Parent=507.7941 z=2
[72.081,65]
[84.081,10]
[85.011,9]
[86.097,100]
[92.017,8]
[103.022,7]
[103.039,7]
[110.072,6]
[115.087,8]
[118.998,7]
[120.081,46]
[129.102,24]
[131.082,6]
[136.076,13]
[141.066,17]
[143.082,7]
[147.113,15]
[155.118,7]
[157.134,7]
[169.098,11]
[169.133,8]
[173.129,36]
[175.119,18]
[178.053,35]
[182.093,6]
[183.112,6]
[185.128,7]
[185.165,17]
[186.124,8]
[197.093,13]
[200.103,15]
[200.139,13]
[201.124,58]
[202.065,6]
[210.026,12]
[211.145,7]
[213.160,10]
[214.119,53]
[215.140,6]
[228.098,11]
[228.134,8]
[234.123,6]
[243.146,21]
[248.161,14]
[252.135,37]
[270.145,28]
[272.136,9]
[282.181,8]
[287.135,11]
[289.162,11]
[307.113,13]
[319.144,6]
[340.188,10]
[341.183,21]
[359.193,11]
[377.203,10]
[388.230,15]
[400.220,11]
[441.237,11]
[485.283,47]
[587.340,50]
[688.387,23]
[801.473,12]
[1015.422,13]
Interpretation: VNITPIETK (prob. 0.99)
Precursor mass error: -2.0 ppm | Intensity explained: 38% | Bond coverage: 6 of 8
Matched peaks:
ion	m/z
imm. V	72.08
imm. K-NH3	84.08
imm. L/I	86.10
y1-H2O	129.10
y1	147.11
a2	186.12
b2-NH3	197.09
b2	214.12
y2	248.16
internal PIE	340.19
y3-H2O	359.19
y3	377.20
internal TPIE	441.24
y5	587.34
y6	688.39
y7	801.47

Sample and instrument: Species listed for the study: Chlamydomonas reinhardtii and Saccharomyces cerevisiae. The peptides result from digestion with trypsin. The measurements were made on Q Exactive HF. The peak lists were processed by MaxQuant, which moves fragments of known charge to their 1+ m/z.